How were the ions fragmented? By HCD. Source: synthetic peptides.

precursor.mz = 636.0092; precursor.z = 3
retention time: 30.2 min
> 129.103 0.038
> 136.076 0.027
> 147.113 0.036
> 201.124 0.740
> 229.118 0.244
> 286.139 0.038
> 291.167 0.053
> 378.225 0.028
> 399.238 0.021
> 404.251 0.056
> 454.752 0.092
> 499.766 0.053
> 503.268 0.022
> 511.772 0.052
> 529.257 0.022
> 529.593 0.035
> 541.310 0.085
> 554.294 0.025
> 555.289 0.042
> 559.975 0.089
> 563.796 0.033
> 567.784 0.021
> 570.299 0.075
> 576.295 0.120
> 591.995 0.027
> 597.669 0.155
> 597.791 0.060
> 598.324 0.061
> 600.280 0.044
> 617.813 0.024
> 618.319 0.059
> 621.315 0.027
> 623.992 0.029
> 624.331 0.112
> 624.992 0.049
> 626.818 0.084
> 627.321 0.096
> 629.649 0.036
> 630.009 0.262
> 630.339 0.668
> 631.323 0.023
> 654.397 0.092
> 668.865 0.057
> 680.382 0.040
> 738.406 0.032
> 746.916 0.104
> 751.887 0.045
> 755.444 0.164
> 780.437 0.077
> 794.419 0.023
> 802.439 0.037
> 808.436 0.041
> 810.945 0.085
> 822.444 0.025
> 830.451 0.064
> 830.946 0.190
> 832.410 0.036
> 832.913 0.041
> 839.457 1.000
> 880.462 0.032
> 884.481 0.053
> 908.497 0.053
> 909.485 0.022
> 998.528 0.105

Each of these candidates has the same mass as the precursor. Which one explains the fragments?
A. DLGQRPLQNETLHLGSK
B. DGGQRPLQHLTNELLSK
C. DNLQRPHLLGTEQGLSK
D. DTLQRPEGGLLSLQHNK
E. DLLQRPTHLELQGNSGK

(A)
The number of matched b and y ions is 27 for A, 2 for B, 5 for C, 3 for D and 7 for E.

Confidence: very high, 99%
Peaks accounted for: 129.103: y1-H2O; 147.113: y1; 201.124: a2; 229.118: b2; 286.139: b3; 291.167: y3; 378.225: y7(2+); 404.251: y4; 454.752: b8(2+); 499.766: y9(2+); 511.772: b9(2+); 541.310: y5; 555.289: y10-NH3(2+); 559.975: y15(3+); 563.796: y10(2+); 567.784: b10-NH3(2+); 570.299: b5; 576.295: b10(2+); 597.669: y16(3+); 617.813: b11-H2O(2+); 626.818: b11(2+); 627.321: b11(2+) M+1; 630.009: p-H2O(3+); 630.339: p-NH3(3+); 654.397: y6; 668.865: y12(2+); 746.916: y13(2+); 751.887: b13(2+); 755.444: y7; 780.437: b7; 802.439: y14-NH3(2+); 808.436: b14(2+); 810.945: y14(2+); 830.451: y15-H2O(2+); 830.946: y15-NH3(2+); 839.457: y15(2+); 880.462: b16(2+); 884.481: y8; 908.497: b8; 998.528: y9